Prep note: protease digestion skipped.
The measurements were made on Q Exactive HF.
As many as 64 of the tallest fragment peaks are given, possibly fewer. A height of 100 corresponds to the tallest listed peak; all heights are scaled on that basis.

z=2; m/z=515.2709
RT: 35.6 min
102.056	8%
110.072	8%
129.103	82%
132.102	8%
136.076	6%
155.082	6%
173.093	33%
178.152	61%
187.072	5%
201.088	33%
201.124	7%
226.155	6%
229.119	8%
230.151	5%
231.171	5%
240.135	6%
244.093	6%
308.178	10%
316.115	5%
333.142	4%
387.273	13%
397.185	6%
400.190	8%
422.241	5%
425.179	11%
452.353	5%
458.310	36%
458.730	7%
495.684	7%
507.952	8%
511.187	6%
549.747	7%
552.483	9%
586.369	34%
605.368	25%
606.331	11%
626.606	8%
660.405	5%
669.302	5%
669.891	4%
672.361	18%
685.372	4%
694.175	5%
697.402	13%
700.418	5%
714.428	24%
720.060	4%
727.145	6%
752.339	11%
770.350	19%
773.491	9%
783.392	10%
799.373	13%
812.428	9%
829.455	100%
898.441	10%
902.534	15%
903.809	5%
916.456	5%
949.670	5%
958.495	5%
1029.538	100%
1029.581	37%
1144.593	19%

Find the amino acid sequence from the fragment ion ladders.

The precursor is at m/z 515.2709, its charge is 2+, and its neutral mass is 1028.527 Da.

y ions read from the C-terminal end; the starting point is water plus a proton (19.018):
y1 132.102: +113.084 = L/I
y2 231.171: +99.069 = V
y3 387.273: +156.102 = R
y4 458.310: +71.037 = A
y5 586.369: +128.059 = Q
y6 714.428: +128.059 = Q
y7 829.455: +115.027 = D
y8 958.495: +129.040 = E
The gap from the last y ion to the whole peptide (MH+) is 71.04, which corresponds to A

Reading the b ions from the N-terminus, with a proton (1.007) as the start:
b2 201.088: +200.081 = maybe A + E, or C + P; order not shown
b3 316.115: +115.027 = D
b? 799.373: +483.258 = unidentified residues
b? 898.441: +99.068 = V
From the last b ion to the whole peptide (MH+ - H2O): 113.08 = L/I

Sequence matched: AEDQQARVL (theoretical mass 1028.525 Da). The ladders do not distinguish L from I.

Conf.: 99%
Labelled peaks: 102.056 immonium E | 132.102 y1 | 173.093 a2 | 201.088 b2 | 231.171 y2 | 316.115 b3 | 387.273 y3 | 400.190 b7++ | 458.310 y4 | 586.369 y5 | 697.402 y6-NH3 | 714.428 y6 | 799.373 b7 | 812.428 y7-NH3 | 829.455 y7 | 898.441 b8 | 958.495 y8 | 1029.538 precursor